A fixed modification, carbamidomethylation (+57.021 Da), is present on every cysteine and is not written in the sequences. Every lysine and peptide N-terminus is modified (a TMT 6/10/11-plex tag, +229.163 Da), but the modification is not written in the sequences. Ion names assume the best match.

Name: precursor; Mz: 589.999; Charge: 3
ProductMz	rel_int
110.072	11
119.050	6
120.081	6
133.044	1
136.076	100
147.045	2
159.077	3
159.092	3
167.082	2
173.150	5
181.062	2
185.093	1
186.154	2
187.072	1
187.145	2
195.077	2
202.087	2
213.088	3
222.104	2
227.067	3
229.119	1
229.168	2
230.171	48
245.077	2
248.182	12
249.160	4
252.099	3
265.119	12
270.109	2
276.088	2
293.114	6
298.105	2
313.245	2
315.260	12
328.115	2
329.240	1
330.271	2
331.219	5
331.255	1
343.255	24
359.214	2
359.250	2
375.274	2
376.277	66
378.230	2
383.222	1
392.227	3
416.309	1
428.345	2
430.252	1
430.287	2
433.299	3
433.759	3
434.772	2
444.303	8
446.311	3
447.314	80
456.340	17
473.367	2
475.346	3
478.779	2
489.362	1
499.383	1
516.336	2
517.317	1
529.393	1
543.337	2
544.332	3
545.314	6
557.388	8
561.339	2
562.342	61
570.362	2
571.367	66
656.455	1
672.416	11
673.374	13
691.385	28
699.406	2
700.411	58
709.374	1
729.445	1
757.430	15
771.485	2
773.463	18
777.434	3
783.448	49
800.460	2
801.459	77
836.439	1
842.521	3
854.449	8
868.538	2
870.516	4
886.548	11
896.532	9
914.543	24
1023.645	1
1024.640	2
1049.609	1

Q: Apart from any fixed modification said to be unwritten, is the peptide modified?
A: Yes, the following: deamidation on N3 and deamidation on N9.

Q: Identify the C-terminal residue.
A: The residue is lysine (K).

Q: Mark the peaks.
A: immonium Y = 136.076, internal-N(deam)A-28 = 159.077, internal-N(deam)A = 187.072, internal-N(deam)E-18 = 227.067, internal-LN(deam) = 229.119, cleaved tag = 230.171, internal-N(deam)E = 245.077, internal-YE-28 = 265.119, internal-YE = 293.114, a1 = 315.260, b1 = 343.255, y1-17 = 359.250, y1 = 376.277, a2 = 428.345, y2-17 = 430.287, y2 = 447.314, b2 = 456.340, y3-18 = 544.332, y3-17 = 545.314, y3 = 562.342, b3 = 571.367, a4 = 672.416, y4-18 = 673.374, y4 = 691.385, b4 = 700.411, a5 = 773.463, b5-18 = 783.448, b5 = 801.459, y5-18 = 836.439, y5 = 854.449, a6 = 886.548, b6-18 = 896.532, b6 = 914.543

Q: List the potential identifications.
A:
1. ILN(deam)ETLYEN(deam)AK: 99%

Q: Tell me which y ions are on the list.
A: y1, y2, y3, y4 and y5.